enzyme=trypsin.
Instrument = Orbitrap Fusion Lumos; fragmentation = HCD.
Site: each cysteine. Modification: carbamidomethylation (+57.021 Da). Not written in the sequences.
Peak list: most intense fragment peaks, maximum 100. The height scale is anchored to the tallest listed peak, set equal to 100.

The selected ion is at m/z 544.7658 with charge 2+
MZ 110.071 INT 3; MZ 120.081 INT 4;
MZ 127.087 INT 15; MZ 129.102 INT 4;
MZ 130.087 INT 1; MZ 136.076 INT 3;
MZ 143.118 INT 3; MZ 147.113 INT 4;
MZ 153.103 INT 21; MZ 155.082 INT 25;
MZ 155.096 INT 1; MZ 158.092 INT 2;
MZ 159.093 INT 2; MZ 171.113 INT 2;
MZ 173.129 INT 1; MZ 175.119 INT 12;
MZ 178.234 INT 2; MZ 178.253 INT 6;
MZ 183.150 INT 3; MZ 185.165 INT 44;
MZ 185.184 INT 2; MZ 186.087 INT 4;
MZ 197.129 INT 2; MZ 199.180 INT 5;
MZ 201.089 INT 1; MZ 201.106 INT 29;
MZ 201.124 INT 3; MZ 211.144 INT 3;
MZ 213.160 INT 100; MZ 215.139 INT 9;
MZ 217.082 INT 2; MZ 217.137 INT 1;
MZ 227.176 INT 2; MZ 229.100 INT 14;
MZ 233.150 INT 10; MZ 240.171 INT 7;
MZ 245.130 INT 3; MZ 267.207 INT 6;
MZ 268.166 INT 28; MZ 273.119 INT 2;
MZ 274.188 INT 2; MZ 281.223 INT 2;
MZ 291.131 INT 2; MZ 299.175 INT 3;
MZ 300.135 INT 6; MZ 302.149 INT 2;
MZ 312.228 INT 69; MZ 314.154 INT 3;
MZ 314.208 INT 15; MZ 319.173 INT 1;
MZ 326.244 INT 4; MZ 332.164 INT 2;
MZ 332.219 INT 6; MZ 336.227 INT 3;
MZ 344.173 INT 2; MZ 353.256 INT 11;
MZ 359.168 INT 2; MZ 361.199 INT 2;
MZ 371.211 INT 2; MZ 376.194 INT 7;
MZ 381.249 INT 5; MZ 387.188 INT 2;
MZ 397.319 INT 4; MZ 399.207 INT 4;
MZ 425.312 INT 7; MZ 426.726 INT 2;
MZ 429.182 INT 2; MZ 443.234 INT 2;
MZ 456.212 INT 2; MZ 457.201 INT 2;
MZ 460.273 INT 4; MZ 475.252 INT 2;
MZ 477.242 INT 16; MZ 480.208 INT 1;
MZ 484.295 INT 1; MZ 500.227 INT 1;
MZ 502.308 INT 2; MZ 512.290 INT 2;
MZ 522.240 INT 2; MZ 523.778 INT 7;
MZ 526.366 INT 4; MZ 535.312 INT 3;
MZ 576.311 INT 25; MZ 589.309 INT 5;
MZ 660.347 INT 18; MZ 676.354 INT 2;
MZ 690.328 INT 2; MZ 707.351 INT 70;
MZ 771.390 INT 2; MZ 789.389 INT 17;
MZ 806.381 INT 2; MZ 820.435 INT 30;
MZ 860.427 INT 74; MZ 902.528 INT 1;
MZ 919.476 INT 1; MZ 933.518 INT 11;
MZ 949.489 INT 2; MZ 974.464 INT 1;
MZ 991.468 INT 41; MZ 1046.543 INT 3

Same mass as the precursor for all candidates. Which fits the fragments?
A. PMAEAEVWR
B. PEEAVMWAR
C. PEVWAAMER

Candidate A, PMAEAEVWR.

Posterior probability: 99%
Matched peaks: y1 = 175.119, y2 = 361.199, y3 = 460.273, y4 = 589.309, y5 = 660.347, y6 = 789.389, y7 = 860.427, y8 = 991.468, b2 = 229.100, b3 = 300.135, b4 = 429.182, y1-NH3 = 158.092, y2-NH3 = 344.173, y3-NH3 = 443.234, y6-H2O = 771.390, a2 = 201.106, immonium W = 159.093